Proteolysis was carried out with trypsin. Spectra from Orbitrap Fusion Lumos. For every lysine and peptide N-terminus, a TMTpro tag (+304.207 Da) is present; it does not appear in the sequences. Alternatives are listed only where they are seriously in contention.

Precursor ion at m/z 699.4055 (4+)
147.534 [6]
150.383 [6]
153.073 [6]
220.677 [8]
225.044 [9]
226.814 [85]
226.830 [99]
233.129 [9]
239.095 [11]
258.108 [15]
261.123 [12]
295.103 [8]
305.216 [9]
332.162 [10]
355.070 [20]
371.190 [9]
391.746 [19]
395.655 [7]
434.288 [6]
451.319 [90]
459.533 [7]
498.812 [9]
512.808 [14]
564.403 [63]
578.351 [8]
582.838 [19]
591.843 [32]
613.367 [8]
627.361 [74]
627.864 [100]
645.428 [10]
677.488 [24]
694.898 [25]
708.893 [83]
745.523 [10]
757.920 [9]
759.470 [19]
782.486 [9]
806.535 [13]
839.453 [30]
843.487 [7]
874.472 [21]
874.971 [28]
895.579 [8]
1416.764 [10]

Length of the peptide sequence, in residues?
20 amino acid residues.

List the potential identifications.
LGVAHIETGAYPYALQELLK, probability 99%

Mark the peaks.
451.319  y1+ +K
564.403  y2+ +L
677.488  y3+ +L
806.535  y4+ +E
645.428  b4+
782.486  b5+ +H
391.746  b5++
512.808  b7++ +IE
591.843  b9++ +TG
627.361  b10++ +A
708.893  b11++ +Y
874.472  b14++ +PYA
434.288  y1-NH3+
582.838  b9-H2O++
694.898  p-H2O++++
233.129  YP-CO internal
258.108  QE internal
261.123  YP internal
332.162  AYP internal
371.190  LQE internal
305.216  cleaved tag
627.864  b10++ isotope
874.971  b14++ isotope